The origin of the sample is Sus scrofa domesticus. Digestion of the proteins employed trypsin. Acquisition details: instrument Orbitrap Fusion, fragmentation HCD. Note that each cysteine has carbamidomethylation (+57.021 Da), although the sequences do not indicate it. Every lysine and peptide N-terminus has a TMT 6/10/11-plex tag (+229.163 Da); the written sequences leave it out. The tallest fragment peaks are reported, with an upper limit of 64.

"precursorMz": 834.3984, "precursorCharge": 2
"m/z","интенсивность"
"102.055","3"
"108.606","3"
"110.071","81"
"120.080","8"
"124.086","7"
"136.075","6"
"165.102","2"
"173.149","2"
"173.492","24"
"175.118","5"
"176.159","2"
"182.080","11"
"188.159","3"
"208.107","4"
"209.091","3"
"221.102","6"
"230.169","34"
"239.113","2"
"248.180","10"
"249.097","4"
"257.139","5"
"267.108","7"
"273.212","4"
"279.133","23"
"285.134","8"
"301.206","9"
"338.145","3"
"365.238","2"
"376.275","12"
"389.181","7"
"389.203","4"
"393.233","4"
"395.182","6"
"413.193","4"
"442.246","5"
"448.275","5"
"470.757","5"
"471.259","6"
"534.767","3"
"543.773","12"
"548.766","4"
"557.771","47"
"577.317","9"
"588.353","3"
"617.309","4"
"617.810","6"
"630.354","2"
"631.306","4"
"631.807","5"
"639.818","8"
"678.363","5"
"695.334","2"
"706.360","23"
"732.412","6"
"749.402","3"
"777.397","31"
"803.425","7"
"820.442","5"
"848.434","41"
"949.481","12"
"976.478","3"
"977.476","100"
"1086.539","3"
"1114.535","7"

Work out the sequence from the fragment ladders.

The precursor ion at m/z 834.3984 carries charge 2+, so its neutral mass is 1666.782 Da.

From the N-terminus, the b series, with one proton (1.007) as its origin:
b1 301.206: +300.199 = A with the terminal +229.16
b2 448.275: +147.069 = F
b3 577.317: +129.042 = E
b4 706.360: +129.043 = E
b5 777.397: +71.037 = A
b6 848.434: +71.037 = A
b7 977.476: +129.042 = E
b8 1114.535: +137.059 = H
From the final b ion to the full peptide (MH+, water subtracted): 535.24 = a gap, left open

The steps fix AFEEAAEH(535.24 Da), where a mass stands for residues that they leave open.

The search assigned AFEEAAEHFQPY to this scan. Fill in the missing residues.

The gap of 535.24 is FQPY, calculated 535.243.
Whole peptide: calculated 1666.783 Da, measured 1666.782.

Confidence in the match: 99%
Marked peaks:
immonium E	102.055
immonium H	110.071
immonium F	120.080
immonium Y	136.075
y1	182.080
cleaved tag	230.169
int(EH-CO)	239.113
int(EH-H2O)	249.097
int(HF-CO)	257.139
int(EH)	267.108
a1	273.212
y2	279.133
int(HF)	285.134
b1	301.206
int(AEH)	338.145
y3-H2O	389.181
int(HFQ)	413.193
b2	448.275
b8-H2O 2+	548.766
b8 2+	557.771
b3	577.317
b9 2+	631.306
b9 2+ 13C	631.807
a4	678.363
b10 2+	695.334
b4	706.360
a5	749.402
b5	777.397
a6	820.442
b6	848.434
a7	949.481
b7	977.476
a8	1086.539
b8	1114.535